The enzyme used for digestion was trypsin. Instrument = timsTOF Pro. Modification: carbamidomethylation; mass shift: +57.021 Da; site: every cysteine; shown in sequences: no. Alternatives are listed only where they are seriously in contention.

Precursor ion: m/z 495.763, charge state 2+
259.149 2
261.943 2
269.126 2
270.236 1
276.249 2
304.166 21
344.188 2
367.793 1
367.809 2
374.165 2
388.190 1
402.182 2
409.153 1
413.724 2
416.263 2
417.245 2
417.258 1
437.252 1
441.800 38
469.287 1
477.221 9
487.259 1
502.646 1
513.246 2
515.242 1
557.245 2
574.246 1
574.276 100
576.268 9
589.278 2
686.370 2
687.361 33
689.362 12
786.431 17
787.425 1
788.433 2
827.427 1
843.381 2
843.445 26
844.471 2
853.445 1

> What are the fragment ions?
y4 477.22
y5 574.28
y6 687.36
y6²⁺ 344.19
y7 786.43
y8 843.45
b3 304.17
b4 417.25
y5-NH3 557.25
precursor-NH3²⁺ 487.26
internal-PNG 269.13

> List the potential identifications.
FGVLPNGMR, high, 99%

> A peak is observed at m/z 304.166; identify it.
What appears at m/z 304.166 is b3, namely the first 3 residues (FGV), charge 1+.